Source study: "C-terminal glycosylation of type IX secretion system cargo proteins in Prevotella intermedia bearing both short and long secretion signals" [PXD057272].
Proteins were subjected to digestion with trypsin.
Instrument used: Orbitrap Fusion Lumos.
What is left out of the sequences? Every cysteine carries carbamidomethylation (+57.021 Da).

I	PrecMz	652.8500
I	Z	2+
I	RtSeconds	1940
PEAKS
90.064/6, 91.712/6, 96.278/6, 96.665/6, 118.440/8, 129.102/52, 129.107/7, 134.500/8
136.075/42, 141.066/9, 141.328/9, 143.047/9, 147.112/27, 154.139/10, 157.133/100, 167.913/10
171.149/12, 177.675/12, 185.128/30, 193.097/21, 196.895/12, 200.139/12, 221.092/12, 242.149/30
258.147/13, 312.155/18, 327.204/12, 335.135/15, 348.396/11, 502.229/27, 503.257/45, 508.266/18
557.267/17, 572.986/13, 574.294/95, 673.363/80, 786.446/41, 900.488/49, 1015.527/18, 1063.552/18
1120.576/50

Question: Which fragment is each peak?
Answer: 129.102 y1-H2O; 136.075 imm(Y); 147.112 y1; 157.133 a2; 185.128 b2; 193.097 int GY-CO; 221.092 int GY; 242.149 b3; 327.204 int NLV; 335.135 int GYN; 502.229 b5-NH3; 503.257 y5; 557.267 y6-NH3; 574.294 y6; 673.363 y7; 786.446 y8; 900.488 y9; 1063.552 y10; 1120.576 y11

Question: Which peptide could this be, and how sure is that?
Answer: {"AIGYNLVAGNQGK": "99%"}